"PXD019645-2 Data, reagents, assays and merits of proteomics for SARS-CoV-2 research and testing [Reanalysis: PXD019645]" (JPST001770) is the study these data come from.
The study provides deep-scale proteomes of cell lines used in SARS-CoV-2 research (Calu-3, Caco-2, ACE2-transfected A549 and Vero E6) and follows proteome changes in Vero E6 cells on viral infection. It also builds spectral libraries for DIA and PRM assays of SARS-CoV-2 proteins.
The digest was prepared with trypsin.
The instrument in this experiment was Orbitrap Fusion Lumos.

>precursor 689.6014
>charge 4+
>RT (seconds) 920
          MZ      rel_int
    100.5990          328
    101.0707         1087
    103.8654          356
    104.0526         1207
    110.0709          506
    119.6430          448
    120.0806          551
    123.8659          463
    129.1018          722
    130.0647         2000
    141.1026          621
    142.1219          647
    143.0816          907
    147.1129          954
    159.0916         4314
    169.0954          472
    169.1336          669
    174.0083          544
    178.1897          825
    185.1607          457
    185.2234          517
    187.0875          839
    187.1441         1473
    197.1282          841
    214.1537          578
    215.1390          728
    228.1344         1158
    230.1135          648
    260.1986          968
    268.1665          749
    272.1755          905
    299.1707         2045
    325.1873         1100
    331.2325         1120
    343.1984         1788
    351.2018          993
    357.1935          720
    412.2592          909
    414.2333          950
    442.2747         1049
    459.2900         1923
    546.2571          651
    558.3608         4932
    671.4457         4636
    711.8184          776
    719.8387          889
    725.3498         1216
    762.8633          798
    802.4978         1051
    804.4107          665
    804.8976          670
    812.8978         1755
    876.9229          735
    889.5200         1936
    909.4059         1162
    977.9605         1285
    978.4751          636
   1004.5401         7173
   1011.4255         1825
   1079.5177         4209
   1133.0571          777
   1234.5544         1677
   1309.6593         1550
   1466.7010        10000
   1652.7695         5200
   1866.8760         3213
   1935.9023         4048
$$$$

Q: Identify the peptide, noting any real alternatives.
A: {"LTQLASGHSHGTFEWVDSMLVQALK": "confident, 99%"}

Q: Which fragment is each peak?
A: 101.0707 = imm Q, 104.0526 = imm M, 110.0709 = imm H, 120.0806 = imm F, 129.1018 = y1-H2O, 147.1129 = y1, 159.0916 = imm W, 187.1441 = a2, 197.1282 = b2-H2O, 215.1390 = b2, 228.1344 = int VQ, 230.1135 = int TQ, 260.1986 = y2, 299.1707 = int VQA, 325.1873 = b3-H2O, 331.2325 = y3, 343.1984 = b3, 414.2333 = int TQLA, 442.2747 = y4-NH3, 459.2900 = y4, 558.3608 = y5, 671.4457 = y6, 725.3498 = b14-NH3(2+), 802.4978 = y7, 889.5200 = y8, 1004.5401 = y9, 1466.7010 = b14, 1652.7695 = b15, 1866.8760 = b17, 1935.9023 = b18-H2O